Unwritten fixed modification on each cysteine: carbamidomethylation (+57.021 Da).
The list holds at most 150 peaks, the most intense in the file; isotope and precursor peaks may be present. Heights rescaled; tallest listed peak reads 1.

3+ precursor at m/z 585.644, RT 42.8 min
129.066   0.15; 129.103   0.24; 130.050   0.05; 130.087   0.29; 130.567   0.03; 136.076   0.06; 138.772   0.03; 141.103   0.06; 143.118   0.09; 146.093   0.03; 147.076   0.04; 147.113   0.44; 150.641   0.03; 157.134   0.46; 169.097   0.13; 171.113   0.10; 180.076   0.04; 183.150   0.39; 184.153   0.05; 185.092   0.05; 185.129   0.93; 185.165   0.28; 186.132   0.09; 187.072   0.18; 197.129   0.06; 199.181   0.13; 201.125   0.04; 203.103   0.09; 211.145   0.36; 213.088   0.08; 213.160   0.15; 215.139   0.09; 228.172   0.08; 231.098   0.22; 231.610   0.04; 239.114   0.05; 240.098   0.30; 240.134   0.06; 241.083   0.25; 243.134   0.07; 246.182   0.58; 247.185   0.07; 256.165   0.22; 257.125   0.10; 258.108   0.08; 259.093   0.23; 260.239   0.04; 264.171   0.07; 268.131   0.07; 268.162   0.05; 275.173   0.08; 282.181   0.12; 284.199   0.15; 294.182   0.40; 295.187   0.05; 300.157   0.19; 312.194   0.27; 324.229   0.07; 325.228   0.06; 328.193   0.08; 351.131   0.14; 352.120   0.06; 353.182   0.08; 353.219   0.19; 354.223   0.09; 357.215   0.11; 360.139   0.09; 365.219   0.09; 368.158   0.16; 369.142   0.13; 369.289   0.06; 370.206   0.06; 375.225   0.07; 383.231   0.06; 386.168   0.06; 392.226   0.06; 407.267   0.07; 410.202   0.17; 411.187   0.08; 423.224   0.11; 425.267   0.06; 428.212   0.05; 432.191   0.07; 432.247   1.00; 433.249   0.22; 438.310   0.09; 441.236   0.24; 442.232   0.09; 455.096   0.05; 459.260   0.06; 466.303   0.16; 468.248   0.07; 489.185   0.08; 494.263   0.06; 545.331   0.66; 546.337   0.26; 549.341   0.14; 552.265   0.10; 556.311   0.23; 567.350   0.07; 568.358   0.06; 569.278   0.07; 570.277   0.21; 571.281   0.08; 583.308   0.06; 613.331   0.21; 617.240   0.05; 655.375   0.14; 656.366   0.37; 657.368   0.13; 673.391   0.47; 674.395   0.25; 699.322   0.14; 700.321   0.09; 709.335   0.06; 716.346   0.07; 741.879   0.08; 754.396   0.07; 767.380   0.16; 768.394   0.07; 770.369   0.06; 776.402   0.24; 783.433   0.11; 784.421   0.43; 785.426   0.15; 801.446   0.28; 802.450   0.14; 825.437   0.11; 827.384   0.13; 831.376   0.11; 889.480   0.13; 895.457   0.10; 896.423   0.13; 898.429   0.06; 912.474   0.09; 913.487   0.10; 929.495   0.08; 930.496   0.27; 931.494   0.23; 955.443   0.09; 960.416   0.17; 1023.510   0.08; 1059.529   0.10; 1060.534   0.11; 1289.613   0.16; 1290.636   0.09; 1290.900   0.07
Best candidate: LAAPLTEEEQQLGEVK
Probability correct: 99%
Elemental formula: C76H127N19O28
Calculated monoisotopic mass: 1753.9098 Da
Observed mass: 1753.910 Da
Marked peaks: 129.103 (y_1-18), 130.087 (y_1-17), 141.103 (int. AP-28), 143.118 (int. LG-28), 147.113 (y_1), 157.134 (a_2), 169.097 (int. AP), 171.113 (int. LG), 183.150 (int. PL-28), 184.153 (int. PL-28 iso1), 185.129 (b_2), 186.132 (b_2 iso1), 187.072 (int. GE), 197.129 (int. LT-18), 203.103 (int. TE-28), 211.145 (int. PL), 213.088 (int. TE-18), 215.139 (int. LT), 228.172 (a_3), 231.098 (int. TE), 240.098 (int. EQ-18), 240.134 (int. AAP), 241.083 (int. EE-18), 246.182 (y_2), 247.185 (y_2 iso1), 256.165 (b_3), 257.125 (int. QQ), 258.108 (int. EQ), 259.093 (int. EE), 282.181 (int. APL), 294.182 (int. PLT-18), 295.187 (int. PLT-18 iso1), 300.157 (int. LGE), 312.194 (int. PLT), 328.193 (y_6-18(2+)), 353.219 (b_4), 354.223 (b_4 iso1), 357.215 (y_3-18), 360.139 (int. TEE), 368.158 (int. EQQ-18), 375.225 (y_3), 383.231 (int. APLT), 386.168 (int. EQQ), 392.226 (y_7-18(2+)), 428.212 (int. QLGE), 432.247 (y_4), 433.249 (y_4 iso1), 438.310 (a_5), 441.236 (int. PLTE), 466.303 (b_5), 489.185 (int. TEEE), 545.331 (y_5), 546.337 (y_5 iso1), 549.341 (b_6-18), 567.350 (b_6), 570.277 (int. PLTEE), 571.281 (int. PLTEE iso1), 655.375 (y_6-18), 656.366 (y_6-17), 657.368 (y_6-17 iso1), 673.391 (y_6), 674.395 (y_6 iso1), 699.322 (int. PLTEEE), 700.321 (int. PLTEEE iso1), 741.879 (y_13-17(2+)), 783.433 (y_7-18), 784.421 (y_7-17), 785.426 (y_7-17 iso1), 801.446 (y_7), 802.450 (y_7 iso1), 825.437 (b_8), 912.474 (y_8-18), 930.496 (y_8), 931.494 (y_8 iso1), 1059.529 (y_9), 1060.534 (y_9 iso1), 1289.613 (y_11)

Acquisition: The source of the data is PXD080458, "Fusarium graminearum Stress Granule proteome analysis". Material from Fusarium graminearum was analysed. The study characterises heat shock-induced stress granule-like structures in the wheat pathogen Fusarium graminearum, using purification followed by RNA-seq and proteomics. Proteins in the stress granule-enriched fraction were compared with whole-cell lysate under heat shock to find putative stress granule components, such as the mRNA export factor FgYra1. Conditions of this sample: extract: stress granule-enriched fraction. The peptides come from proteins digested with trypsin. Note that the instrument was Q Exactive.